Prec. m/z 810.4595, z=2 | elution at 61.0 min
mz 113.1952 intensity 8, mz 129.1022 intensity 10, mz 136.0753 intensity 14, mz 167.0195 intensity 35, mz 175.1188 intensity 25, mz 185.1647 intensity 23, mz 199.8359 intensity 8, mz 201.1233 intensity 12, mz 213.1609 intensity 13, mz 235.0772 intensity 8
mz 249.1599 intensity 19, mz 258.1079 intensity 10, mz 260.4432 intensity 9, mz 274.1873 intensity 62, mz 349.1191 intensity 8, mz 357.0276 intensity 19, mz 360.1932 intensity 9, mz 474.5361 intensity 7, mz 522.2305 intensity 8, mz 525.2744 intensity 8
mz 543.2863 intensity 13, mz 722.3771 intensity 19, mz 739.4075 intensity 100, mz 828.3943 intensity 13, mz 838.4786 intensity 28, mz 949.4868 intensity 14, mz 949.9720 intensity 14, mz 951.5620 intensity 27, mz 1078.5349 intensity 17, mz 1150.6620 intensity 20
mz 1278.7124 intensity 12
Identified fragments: 175.1188 -> y1; 185.1647 -> a2; 213.1609 -> b2; 258.1079 -> int(EGA); 274.1873 -> y2; 525.2744 -> y5-H2O; 543.2863 -> y5; 722.3771 -> y7-NH3; 739.4075 -> y7; 838.4786 -> y8; 951.5620 -> y9; 1150.6620 -> y11; 1278.7124 -> y13
Putative IDs:
  LVEGAAQLVPVGPDVR, 99%
Modifications: none; Share of listed intensity explained: 61%; Observed mass: 1618.904 Da; Residues the ladder does not order: L1-V2, G4-A5, A6-Q7, P10-V11, G12-D14

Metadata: Protein digestion was performed with trypsin. Tandem mass spectra were obtained on Q Exactive by means of HCD fragmentation.